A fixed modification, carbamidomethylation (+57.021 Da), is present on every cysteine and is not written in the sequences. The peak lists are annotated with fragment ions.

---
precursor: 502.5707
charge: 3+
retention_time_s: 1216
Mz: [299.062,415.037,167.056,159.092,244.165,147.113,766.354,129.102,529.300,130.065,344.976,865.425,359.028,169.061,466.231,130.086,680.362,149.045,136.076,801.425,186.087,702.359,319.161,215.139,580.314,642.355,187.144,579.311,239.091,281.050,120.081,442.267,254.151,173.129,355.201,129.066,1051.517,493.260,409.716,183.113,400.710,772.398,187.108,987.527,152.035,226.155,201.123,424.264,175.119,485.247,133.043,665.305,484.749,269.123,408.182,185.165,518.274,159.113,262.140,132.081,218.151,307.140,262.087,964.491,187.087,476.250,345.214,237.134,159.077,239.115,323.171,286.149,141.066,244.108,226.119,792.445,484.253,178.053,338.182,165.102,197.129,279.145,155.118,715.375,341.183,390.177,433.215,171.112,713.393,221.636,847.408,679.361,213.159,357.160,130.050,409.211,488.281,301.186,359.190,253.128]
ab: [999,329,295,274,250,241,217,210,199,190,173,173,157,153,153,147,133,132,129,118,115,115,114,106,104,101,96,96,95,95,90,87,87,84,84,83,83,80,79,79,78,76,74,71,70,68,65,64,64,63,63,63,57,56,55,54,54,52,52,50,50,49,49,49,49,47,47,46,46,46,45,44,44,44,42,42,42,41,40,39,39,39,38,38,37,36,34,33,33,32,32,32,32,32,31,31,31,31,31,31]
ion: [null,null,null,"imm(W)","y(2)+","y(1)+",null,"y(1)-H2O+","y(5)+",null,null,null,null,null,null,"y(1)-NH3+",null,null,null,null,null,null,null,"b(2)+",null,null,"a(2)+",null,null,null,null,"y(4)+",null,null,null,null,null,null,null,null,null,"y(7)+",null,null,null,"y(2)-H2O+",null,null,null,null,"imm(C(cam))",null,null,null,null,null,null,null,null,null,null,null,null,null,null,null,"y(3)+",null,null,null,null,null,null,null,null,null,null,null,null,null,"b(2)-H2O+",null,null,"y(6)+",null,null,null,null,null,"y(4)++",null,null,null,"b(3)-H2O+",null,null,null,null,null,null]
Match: ITCTEEGWSPTPK (99%)
Formula: C65H100N16O23S; Calculated mass: 1504.6868 Da; Error: +2.3 ppm; Intensity explained: 21%; Cleavages seen: 8 of 12; Observed mass: 1504.690 Da
Probably mixed in: GQGTLSVVTM(+15.99)YHAK [z=3] - b(2)+ 186.09, y(2)+ 218.15, y(4)+ 518.27, y(5)+ 665.31, y(6)+ 766.35, y(7)+ 865.43, y(8)+ 964.49, y(9)+ 1051.52

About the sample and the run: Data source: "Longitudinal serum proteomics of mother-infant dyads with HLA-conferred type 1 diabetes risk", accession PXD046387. The sample analysed here came from Homo sapiens. The sample was digested using trypsin. The spectra come from Q Exactive HF, and fragmentation was by HCD.